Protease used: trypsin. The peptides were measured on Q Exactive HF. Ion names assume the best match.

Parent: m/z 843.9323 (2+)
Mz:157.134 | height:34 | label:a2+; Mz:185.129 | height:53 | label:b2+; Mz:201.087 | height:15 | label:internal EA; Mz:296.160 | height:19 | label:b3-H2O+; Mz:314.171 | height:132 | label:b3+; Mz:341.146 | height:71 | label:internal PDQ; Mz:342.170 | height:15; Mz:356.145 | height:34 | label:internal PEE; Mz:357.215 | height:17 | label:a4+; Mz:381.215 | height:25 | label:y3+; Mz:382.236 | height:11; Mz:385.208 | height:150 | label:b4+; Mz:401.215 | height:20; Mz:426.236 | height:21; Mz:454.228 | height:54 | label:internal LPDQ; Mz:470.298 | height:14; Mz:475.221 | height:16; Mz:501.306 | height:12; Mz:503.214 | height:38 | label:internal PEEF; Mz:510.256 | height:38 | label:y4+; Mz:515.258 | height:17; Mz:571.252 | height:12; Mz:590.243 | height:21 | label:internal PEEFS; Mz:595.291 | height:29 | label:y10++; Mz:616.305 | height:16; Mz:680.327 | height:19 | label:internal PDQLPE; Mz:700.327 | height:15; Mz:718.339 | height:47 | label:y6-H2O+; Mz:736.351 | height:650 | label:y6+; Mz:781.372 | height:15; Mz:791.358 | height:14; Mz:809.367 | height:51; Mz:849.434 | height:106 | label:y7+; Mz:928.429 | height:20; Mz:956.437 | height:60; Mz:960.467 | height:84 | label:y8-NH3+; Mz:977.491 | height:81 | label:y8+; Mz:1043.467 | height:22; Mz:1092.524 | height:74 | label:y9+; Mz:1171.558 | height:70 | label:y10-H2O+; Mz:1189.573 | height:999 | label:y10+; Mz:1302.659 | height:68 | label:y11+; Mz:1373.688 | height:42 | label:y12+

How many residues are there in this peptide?
15 residues.

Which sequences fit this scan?
AIEALPDQLPEEFSK
Confidence: near certain, 99%

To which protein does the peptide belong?
Ketoreductase domain-containing protein (PPAR00522_LOCUS1396, A0A7S0UK52, Polytomella parva), residues 80 to 94.

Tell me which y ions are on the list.
y3, y4, y6, y7, y8, y9, y10, y11 and y12.

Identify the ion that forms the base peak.
At m/z 1189.573 the ion is y10+, which denotes the last 10 residues (PDQLPEEFSK), charge 1+.